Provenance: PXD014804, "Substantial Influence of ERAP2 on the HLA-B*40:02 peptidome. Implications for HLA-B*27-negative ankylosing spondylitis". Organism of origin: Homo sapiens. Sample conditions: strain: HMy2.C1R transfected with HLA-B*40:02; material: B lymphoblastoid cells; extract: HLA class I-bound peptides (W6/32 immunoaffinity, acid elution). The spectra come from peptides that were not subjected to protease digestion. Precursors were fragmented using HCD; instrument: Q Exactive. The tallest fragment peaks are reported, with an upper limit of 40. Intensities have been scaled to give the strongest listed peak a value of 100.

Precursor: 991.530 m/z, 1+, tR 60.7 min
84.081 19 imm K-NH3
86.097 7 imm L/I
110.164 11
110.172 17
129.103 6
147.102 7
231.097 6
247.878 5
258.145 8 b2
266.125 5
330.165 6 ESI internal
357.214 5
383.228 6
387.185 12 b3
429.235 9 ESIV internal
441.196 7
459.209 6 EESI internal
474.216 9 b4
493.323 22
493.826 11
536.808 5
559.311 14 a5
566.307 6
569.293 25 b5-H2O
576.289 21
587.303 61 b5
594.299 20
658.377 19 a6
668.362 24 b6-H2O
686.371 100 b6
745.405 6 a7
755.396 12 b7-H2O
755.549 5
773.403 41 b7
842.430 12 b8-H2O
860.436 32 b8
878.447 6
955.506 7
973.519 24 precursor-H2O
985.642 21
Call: KEESIVSSL
Certainty: 0.99
Molecular formula: C42H74N10O17
Monoisotopic mass: 990.5233 Da
Bonds covered: 7 of 8
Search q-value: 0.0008
Source protein: ADP-ribosylation factor GTPase-activating protein 3 (ARFGAP3, Q9NP61)
Observed mass: 990.523 Da